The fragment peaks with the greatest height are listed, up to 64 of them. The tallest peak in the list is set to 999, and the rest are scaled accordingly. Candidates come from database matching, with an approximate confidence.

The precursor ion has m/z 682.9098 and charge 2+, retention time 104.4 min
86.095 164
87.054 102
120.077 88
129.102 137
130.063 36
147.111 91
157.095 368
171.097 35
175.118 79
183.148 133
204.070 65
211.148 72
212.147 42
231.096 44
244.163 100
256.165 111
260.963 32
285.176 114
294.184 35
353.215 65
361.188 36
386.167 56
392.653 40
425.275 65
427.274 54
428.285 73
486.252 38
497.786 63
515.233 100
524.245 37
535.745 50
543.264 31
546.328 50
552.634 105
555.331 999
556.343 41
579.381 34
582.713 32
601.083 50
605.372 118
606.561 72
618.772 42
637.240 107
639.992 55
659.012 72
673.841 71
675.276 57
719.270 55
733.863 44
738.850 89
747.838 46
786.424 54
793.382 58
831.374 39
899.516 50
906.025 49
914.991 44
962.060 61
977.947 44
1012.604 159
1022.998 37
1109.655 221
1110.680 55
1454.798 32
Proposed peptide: (+43.01)-LVPLLTEAGALPK
Posterior probability: 0.90
Molecular formula: C63H109N15O18 | Calculated monoisotopic mass: 1363.8075 Da | Mass error: -1.8 ppm | Share of listed intensity explained: 50% | Backbone bonds with an ion: 9 of 12 | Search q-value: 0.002
Peak assignments: immonium L/I at 86.095; a1 at 129.102; y1 at 147.111; b1 at 157.095; internal TE at 231.096; y2 at 244.163; b2 at 256.165; b3 at 353.215; internal PLLT at 425.275; y4 at 428.285; y11-H2O++ at 546.328; y11++ at 555.331; y6 at 556.343; b5 at 579.381; y8 at 786.424; y9 at 899.516; y10 at 1012.604; y11 at 1109.655

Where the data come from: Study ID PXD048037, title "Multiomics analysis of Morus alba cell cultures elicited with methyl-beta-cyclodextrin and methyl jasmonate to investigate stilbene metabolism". Species of origin: Morus alba. The sample: material: suspension culture cells; extract: total protein, phenol extraction, tryptic digest. The digest was prepared with trypsin. Measured on 6550 iFunnel Q-TOF LC/MS (CID).